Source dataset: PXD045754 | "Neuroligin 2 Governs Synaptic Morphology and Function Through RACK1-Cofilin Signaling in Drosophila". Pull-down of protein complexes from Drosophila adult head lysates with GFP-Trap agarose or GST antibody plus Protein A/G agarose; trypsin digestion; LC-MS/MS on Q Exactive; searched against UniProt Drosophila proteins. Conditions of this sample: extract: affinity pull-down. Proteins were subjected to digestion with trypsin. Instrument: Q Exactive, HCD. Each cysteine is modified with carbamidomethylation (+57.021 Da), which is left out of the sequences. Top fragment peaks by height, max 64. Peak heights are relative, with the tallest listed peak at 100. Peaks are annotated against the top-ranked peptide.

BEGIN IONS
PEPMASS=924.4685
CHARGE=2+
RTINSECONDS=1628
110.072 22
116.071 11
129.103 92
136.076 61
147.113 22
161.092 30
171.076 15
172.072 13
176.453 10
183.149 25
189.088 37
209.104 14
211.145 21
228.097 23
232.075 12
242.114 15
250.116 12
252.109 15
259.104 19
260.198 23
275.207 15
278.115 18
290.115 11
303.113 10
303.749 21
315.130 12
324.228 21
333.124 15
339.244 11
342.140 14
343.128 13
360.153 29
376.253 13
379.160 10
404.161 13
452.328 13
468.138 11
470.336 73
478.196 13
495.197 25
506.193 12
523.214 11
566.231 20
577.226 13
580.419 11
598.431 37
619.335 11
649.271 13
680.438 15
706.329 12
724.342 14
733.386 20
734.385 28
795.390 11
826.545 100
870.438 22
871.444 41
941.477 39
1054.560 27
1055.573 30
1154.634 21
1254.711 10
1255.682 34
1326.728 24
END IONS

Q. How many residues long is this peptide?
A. 17 residues in total.

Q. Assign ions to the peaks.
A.
y1 +K 147.11
y2 +K 275.21
y3 +T 376.25
y5 +QD 619.34
y6 +N 733.39
y7 +H 870.44
y8 +A 941.48
y9 +I 1054.56
b2 +TS 189.09
b4 +GN 360.15
b5 +Y 523.21
y1-H2O 129.10
b2-H2O 171.08
b3-H2O 228.10
b4-H2O 342.14
b4-NH3 343.13
b5-NH3 506.19
b6-NH3 577.23
a2 161.09
internal SGN 259.10
internal HNQD 495.20
H immonium 110.07
Y immonium 136.08

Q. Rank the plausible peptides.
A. TSGNYATVIAHNQDTKK - 0.99